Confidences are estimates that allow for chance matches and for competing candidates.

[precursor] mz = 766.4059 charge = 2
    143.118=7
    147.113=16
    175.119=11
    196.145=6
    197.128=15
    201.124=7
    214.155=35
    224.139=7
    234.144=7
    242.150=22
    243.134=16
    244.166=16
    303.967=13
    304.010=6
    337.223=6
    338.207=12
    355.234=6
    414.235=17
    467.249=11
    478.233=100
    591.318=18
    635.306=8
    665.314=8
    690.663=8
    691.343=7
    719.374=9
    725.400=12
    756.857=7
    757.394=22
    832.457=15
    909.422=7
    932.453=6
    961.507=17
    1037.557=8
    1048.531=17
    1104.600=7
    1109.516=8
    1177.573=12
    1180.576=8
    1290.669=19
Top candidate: QILESELQIPM[Oxidation]SK [very strong, 99%]
PTMs: oxidation on M11; Elemental formula: C66H114N16O23S; Calculated mass: 1530.7963 Da; Error: +0.6 ppm; Bond coverage: 10 of 12; Species: Bos taurus
Assigned peaks:
    143.118=7 [none]
    147.113=16 [y1]
    175.119=11 [none]
    196.145=6 [none]
    197.128=15 [none]
    201.124=7 [none]
    214.155=35 [a2]
    224.139=7 [b2-H2O]
    234.144=7 [y2]
    242.150=22 [b2]
    243.134=16 [int LE]
    244.166=16 [none]
    303.967=13 [none]
    304.010=6 [none]
    337.223=6 [b3-H2O]
    338.207=12 [b3-NH3]
    355.234=6 [b3]
    414.235=17 [y4-CH4SO]
    467.249=11 [b4-NH3]
    478.233=100 [y4]
    591.318=18 [y5]
    635.306=8 [none]
    665.314=8 [none]
    690.663=8 [none]
    691.343=7 [none]
    719.374=9 [y6]
    725.400=12 [none]
    756.857=7 [none]
    757.394=22 [precursor-H2O++]
    832.457=15 [y7]
    909.422=7 [none]
    932.453=6 [none]
    961.507=17 [y8]
    1037.557=8 [b9-NH3]
    1048.531=17 [y9]
    1104.600=7 [none]
    1109.516=8 [none]
    1177.573=12 [y10]
    1180.576=8 [none]
    1290.669=19 [y11]

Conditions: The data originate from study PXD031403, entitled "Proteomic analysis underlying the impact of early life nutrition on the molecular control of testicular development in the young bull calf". Derived from Bos taurus. The sample: material: testes parenchyma. Protein cleavage by trypsin. Instrument: Q Exactive; fragmentation: HCD.